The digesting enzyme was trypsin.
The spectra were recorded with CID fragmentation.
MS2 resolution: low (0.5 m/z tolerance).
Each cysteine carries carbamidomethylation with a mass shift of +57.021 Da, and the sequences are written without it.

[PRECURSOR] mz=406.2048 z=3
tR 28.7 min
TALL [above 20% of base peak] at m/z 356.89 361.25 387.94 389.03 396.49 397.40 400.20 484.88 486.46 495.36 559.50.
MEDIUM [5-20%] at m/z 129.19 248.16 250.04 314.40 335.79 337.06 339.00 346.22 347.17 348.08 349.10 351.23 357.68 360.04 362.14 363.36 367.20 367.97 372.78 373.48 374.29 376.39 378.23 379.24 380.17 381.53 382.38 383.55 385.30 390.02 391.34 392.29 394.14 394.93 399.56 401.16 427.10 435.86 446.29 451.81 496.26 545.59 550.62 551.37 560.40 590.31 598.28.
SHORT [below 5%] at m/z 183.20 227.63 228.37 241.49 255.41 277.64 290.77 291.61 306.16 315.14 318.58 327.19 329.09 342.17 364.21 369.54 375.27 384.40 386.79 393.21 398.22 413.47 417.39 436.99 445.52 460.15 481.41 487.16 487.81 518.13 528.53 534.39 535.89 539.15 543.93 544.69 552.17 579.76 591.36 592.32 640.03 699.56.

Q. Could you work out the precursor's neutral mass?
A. M = (m/z − 1.00728) × 3 = 1215.593 Da.

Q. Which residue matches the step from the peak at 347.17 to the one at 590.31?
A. Between the peaks lies a gap of 243.14, matching tyrosine (Y) with phosphorylation, for which the residue mass is 243.03.

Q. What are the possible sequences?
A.
1. VKVGNEY[Phospho]VTK (confidence 99%)

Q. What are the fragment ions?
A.
- y8^2+, 495.36
- y9^2+, 559.50
- b8^2+, 484.88
- parent-H2O^3+, 400.20
- y9^3+, 373.48
- y1-H2O, 129.19
- y4, 590.31
- y3, 347.17
- y2, 248.16
- y4 13C, 591.36
- b3, 327.19

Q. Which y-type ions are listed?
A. y2, y3, y4, y8 and y9.

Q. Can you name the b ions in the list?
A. b3 and b8.

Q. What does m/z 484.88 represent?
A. Peak at m/z 484.88, assigned b8^2+: the first 8 residues (VKVGNEYV), charge 2+.